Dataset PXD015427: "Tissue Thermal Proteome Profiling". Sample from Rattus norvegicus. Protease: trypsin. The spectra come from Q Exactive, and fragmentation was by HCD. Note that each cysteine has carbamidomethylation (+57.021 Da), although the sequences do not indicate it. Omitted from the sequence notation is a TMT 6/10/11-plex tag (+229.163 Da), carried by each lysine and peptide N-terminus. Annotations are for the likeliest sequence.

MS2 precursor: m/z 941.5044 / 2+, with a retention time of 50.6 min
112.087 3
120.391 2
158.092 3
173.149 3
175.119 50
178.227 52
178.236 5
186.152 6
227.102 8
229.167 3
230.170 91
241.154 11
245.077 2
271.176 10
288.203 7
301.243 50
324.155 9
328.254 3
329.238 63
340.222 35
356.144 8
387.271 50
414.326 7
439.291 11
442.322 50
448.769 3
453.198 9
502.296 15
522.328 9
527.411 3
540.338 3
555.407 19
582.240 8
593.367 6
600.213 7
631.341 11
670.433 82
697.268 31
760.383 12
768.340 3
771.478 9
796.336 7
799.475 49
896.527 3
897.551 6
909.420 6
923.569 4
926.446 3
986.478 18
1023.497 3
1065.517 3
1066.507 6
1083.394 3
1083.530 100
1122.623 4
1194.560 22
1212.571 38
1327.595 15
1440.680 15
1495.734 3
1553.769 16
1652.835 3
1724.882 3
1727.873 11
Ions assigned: 175.119 y1; 288.203 y2; 387.271 y3; 502.296 y4; 631.341 y5; 760.383 y6; 986.478 y8; 1083.530 y9; 1212.571 y10; 1327.595 y11; 1440.680 y12; 1553.769 y13; 329.238 b1; 442.322 b2; 555.407 b3; 670.433 b4; 799.475 b5; 896.527 b6; 1122.623 b8; 1495.734 b11; 158.092 y1-NH3; 271.176 y2-NH3; 1065.517 y9-H2O; 1066.507 y9-NH3; 1194.560 y10-H2O; 301.243 a1; 414.326 a2; 527.411 a3; 771.478 a5; 227.102 int. EP; 245.077 int. DE; 324.155 int. EPP; 356.144 int. PEE; 453.198 int. EPPE; 582.240 int. PPEEE; 600.213 int. PEEED; 697.268 int. PPEEED; 112.087 R-NH3 immonium; 230.170 cleaved tag
Likeliest peptide: VLLDEPPEEEDVLR
Match confidence: secure, 99%
Mods: only the fixed ones | Formula: C80[13C]4H137N18[15N]O29 | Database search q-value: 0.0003 | Source protein: Testis development-related protein (Tdrp, Q498E2) | Residues: 9-22 | Organism: Rattus norvegicus